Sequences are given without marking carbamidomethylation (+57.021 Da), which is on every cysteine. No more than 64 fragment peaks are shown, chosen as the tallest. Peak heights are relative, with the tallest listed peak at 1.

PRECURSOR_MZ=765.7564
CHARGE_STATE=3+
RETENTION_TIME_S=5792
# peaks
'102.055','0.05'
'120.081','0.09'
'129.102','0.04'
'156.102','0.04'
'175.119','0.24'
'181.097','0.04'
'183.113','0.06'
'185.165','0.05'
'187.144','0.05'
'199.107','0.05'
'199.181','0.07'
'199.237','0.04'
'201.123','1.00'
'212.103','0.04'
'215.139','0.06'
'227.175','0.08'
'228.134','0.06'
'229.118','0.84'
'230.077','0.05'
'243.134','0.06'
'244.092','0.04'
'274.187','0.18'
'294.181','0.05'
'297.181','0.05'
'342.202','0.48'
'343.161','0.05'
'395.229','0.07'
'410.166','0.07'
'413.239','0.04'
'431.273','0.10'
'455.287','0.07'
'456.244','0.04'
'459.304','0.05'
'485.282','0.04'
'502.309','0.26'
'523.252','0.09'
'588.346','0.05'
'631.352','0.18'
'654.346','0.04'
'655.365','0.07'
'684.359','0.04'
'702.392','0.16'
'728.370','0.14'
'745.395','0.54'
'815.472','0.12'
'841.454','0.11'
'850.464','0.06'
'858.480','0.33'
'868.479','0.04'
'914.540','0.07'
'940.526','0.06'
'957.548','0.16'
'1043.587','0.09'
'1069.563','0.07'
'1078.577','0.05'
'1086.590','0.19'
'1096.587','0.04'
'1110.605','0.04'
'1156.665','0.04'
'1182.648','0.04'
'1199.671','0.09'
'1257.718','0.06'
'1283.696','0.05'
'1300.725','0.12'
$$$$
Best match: DIILDNPTLTLEVLNEAR[Deamidated]VR (almost certain)
Monoisotopic mass: 2294.2482 Da
Mass error: -0.4 ppm
Matched intensity: 81%
Bonds covered: 15 of 19
Source protein: Protein-glutamine gamma-glutamyltransferase E (TGM3, Q08188)
Residues: 589-608
Order not fixed by the main ion series: D1-I2, D5-N6, P7-L9
Peak annotations: y1 at 175.119; y2 at 274.187; y3 at 431.273; y4 at 502.309; y5 at 631.352; y6 at 745.395; y7 at 858.480; y8 at 957.548; y9 at 1086.590; y10 at 1199.671; y11 at 1300.725; b2 at 229.118; b3 at 342.202; b4 at 455.287; b6 at 684.359; b10 at 1096.587; y4-NH3 at 485.282; y6-NH3 at 728.370; y7-NH3 at 841.454; y8-NH3 at 940.526; y9-NH3 at 1069.563; y10-NH3 at 1182.648; y11-NH3 at 1283.696; b10-H2O at 1078.577; a2 at 201.123; int(PT-H2O) at 181.097; int(TL-CO) at 187.144; int(PT) at 199.107; int(II-CO) at 199.181; int(NP) at 212.103; int(TL) at 215.139; int(II) at 227.175; int(LN) at 228.134; int(DN) at 230.077; int(LE) at 243.134; int(NE) at 244.092; int(LDN) at 343.161; int(PTLT) at 413.239; int(ILDN) at 456.244; int(PTLTLE) at 655.365; immonium E at 102.055

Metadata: The sample derives from Homo sapiens. Sample details: material: saliva; clinical group: healthy; fraction: 5. Proteolytic enzyme: trypsin. Method used for fragmentation: HCD.